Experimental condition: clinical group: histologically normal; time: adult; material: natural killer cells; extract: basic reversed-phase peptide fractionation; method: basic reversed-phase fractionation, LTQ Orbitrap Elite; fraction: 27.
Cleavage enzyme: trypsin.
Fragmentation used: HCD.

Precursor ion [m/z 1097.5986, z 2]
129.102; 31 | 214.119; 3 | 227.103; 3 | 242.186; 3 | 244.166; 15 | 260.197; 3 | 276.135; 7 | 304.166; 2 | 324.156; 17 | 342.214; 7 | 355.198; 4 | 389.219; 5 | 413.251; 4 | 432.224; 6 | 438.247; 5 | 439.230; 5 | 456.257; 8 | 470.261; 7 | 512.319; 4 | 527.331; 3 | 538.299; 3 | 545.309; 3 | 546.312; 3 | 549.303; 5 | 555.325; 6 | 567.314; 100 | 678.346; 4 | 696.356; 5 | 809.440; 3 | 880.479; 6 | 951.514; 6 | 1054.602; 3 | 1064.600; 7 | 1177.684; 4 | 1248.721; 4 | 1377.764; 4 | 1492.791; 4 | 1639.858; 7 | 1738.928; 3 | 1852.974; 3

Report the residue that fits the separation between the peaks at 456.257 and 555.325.
It works out to 99.068, which fits valine (V) (residue mass 99.068).

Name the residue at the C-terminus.
Lysine (K)

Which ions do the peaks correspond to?
y1-H2O (129.102); b2 (214.119); internal EP (227.103); internal LK (242.186); y2 (244.166); internal EPP (324.156); b3 (342.214); y3-H2O (355.198); b4-H2O (438.247); b4-NH3 (439.230); b4 (456.257); y4 (470.261); a5 (527.331); b5-NH3 (538.299); y5-H2O (549.303); b5 (555.325); y5 (567.314); y6-H2O (678.346); y6 (696.356); y7 (809.440); y8 (880.479); y9 (951.514); y10 (1064.600); y11 (1177.684); y12 (1248.721); y13 (1377.764); y14 (1492.791); y15 (1639.858); y16 (1738.928); y17 (1852.974)

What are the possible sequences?
[Carbamyl]-GLKNVFDEAILAALEPPEPK
Confidence: 99%
Competing matches: -

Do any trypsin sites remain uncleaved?
The count is 1, after K3.

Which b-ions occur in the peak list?
b2, b3, b4 and b5.

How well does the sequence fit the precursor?
Error +6.6 ppm vs. calculated m/z 1097.5913.

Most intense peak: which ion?
m/z: 567.314 | Ion: y5 | Description: the last 5 residues (PPEPK), charge 1+